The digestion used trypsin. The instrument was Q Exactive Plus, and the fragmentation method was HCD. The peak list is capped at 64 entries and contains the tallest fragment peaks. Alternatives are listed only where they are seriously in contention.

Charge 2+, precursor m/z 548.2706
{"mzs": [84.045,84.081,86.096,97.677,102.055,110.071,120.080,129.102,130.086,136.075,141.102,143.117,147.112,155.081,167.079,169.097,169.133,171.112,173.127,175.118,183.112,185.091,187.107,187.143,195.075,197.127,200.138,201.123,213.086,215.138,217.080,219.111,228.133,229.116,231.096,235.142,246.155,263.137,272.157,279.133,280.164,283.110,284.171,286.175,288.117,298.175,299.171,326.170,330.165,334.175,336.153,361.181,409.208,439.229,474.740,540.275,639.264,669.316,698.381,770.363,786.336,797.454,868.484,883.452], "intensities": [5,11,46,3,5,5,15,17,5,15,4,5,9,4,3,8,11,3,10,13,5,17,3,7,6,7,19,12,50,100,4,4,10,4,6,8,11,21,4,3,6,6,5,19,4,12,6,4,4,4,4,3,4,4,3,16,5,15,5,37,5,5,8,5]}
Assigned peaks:
- y1 +R, 175.118
- y3 +TY, 439.229
- y4 +T, 540.275
- y5 +E, 669.316
- y6 +T, 770.363
- y7 +L, 883.452
- b2 +[Delta:H(2)C(2)]-EG, 213.086
- b3 +L, 326.170
- b2-18, 195.075
- b4-18, 409.208
- a2, 185.091
- a3, 298.175
- int. GLT, 272.157
- immonium E-18, 84.045
- immonium L/I, 86.096
- immonium E, 102.055
- immonium Y, 136.075
Candidate: [Delta:H(2)C(2)]-EGLTETTYR - fair, 80%
Precursor neutral mass: 1094.527 Da